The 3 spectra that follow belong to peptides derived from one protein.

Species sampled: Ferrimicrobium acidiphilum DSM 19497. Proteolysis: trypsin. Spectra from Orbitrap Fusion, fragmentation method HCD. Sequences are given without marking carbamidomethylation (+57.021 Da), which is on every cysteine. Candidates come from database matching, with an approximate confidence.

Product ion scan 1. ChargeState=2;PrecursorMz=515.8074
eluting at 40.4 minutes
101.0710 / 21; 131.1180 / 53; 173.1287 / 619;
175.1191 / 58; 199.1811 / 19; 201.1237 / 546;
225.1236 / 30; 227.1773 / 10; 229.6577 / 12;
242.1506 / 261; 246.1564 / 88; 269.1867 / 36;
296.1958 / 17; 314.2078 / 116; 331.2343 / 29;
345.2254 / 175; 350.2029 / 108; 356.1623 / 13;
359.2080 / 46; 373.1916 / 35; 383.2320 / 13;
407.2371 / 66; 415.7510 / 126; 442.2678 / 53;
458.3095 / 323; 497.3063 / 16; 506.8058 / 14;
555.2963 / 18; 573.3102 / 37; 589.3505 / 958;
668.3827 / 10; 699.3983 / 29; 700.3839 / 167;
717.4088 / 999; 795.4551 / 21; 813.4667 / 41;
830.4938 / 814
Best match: SLLQMIVAR - secure, 99%
Ion assignments: y1 (175.1191), y2 (246.1564), y3 (345.2254), y4 (458.3095), y4++ (229.6577), y5 (589.3505), y6 (717.4088), y6++ (359.2080), y7 (830.4938), y7++ (415.7510), b2 (201.1237), b3 (314.2078), b4 (442.2678), b5 (573.3102), y6-NH3 (700.3839), y7-NH3 (813.4667), y7-NH3++ (407.2371), b3-H2O (296.1958), b5-H2O (555.2963), b6-H2O (668.3827), a2 (173.1287), precursor-H2O++ (506.8058), internal LL-CO (199.1811), internal LL (227.1773), internal LQ (242.1506), internal LQM (373.1916), imm(Q) (101.0710)

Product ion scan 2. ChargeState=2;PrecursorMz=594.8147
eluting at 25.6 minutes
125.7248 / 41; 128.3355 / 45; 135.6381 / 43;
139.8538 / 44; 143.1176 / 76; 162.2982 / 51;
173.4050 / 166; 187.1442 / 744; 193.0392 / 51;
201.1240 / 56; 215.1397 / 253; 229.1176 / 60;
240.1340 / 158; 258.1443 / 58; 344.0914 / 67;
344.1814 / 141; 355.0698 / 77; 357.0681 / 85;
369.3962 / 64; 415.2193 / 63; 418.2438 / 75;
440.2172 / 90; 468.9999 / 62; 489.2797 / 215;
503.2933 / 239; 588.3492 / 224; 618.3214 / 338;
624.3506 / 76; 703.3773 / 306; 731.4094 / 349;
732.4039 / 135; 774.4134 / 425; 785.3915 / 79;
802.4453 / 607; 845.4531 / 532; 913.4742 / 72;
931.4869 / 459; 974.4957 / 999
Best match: TLEAADVAATAR - secure, 99%
Ion assignments: y4 (418.2438), y5 (489.2797), y6 (588.3492), y7 (703.3773), y8 (774.4134), y9 (845.4531), y10 (974.4957), b2 (215.1397), b3 (344.1814), b4 (415.2193), a2 (187.1442)

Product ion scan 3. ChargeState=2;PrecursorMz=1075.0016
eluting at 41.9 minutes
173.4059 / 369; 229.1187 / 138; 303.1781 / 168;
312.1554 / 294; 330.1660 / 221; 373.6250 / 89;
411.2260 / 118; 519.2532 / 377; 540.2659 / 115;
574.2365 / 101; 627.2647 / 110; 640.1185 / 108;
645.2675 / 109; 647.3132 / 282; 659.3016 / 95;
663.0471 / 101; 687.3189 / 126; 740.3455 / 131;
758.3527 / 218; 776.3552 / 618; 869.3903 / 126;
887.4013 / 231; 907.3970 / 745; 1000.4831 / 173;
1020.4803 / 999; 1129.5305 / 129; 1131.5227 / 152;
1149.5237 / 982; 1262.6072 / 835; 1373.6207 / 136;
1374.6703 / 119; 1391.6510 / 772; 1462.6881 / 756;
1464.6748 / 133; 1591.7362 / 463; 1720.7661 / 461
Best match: LDTVEEAELELMEQSEQR - secure, 99%
Ion assignments: y2 (303.1781), y4 (519.2532), y5 (647.3132), y6 (776.3552), y7 (907.3970), y8 (1020.4803), y9 (1149.5237), y10 (1262.6072), y11 (1391.6510), y12 (1462.6881), y13 (1591.7362), y14 (1720.7661), b2 (229.1187), b3 (330.1660), b6 (687.3189), b7 (758.3527), b8 (887.4013), b9 (1000.4831), b10 (1129.5305), y9-H2O (1131.5227), b3-H2O (312.1554), b4-H2O (411.2260), b5-H2O (540.2659), b7-H2O (740.3455), b8-H2O (869.3903)

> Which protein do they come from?
Putative zinc ribbon domain protein (FEAC_15470, A0A0D8FU14).

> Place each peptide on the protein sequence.
SLLQMIVAR (2-10), TLEAADVAATAR (46-57), LDTVEEAELELMEQSEQR (101-118).

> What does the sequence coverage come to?
That is 39 of 236 residues, so 17%.